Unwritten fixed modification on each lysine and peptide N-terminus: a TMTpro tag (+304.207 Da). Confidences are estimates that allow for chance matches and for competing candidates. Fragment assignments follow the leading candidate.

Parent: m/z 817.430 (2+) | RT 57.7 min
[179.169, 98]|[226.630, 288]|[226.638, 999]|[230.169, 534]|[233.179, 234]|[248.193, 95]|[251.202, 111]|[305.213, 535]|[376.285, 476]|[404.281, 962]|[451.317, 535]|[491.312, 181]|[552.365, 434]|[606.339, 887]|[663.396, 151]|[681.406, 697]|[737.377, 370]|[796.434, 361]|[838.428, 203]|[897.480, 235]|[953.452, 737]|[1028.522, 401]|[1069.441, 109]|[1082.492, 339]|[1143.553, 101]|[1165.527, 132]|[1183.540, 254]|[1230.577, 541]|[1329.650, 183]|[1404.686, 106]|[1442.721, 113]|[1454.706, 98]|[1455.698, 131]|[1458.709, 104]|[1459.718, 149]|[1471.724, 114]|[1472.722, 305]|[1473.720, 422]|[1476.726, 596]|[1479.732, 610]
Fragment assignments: y1 +K 451.32, y2 +T 552.37, y3 +E 681.41, y4 +D 796.43, y5 +T 897.48, y6 +M 1028.52, y7 +D 1143.55, y8 +S 1230.58, b1 +V 404.28, b2 +S 491.31, b3 +D 606.34, b4 +M 737.38, b5 +T 838.43, b6 +D 953.45, b7 +E 1082.49, b8 +T 1183.54, y3-H2O 663.40, b8-H2O 1165.53, a1 376.29, cleaved tag 305.21
Suggested sequence: VSDMTDETK - 99%
Calculated mass: 1632.8526 Da | Share of listed intensity explained: 61% | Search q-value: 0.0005 | Protein: Cardiomyopathy-associated protein 5 (Cmya5, E9QLJ0) | Location: 2414-2422 | Precursor neutral mass: 1632.845 Da | Order not shown by the fragments: none

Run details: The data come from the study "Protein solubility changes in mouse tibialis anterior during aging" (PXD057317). The material is from Mus musculus. Sample details: material: tibialis anterior muscle; fraction: 54. enzyme=trypsin. Instrument: Orbitrap Exploris 480, HCD.